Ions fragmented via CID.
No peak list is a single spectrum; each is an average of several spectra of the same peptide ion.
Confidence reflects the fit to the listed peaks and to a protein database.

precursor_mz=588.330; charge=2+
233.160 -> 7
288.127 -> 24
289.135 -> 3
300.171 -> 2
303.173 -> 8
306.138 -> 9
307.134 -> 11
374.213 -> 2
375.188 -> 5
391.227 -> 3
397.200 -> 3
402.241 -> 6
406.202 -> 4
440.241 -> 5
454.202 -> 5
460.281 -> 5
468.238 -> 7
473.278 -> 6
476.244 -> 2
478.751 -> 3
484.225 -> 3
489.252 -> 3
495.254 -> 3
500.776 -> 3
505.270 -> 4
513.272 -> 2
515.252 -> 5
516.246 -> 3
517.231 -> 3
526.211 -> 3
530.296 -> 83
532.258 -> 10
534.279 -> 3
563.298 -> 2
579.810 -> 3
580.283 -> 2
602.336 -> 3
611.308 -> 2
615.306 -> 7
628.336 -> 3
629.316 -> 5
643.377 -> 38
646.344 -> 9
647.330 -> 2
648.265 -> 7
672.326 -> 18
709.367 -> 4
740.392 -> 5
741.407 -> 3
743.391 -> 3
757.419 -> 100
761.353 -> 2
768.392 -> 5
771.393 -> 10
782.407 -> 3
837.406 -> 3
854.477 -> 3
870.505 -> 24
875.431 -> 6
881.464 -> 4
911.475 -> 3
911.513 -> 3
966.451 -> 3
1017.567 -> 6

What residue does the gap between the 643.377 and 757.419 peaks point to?
The gap equals 114.042 and corresponds to asparagine (N), which has a residue mass of 114.043.

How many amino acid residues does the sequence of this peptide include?
It contains 12 residues.

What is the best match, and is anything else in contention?
GTFINIGAVGAR
Chance of being right: 99%

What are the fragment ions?
mz,ion
288.127,b3-H2O
289.135,b3-H2O iso1
303.173,y3
306.138,b3
402.241,y4
473.278,y5
476.244,int. TFIN
500.776,y10-NH3^2
513.272,y6-NH3
515.252,b5-H2O
530.296,y6
579.810,prec-NH3^2
628.336,b6-H2O
629.316,b6-NH3
643.377,y7
646.344,b6
740.392,y8-NH3
741.407,y8-NH3 iso1
757.419,y8
870.505,y9
1017.567,y10

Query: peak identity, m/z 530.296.
The ion y6 gives the peak at m/z 530.296; it corresponds to the last 6 residues (GAVGAR), charge 1+.

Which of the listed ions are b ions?
b3 and b6.

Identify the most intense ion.
The ion at m/z 757.419 is y8, corresponding to the last 8 residues (NIGAVGAR), charge 1+.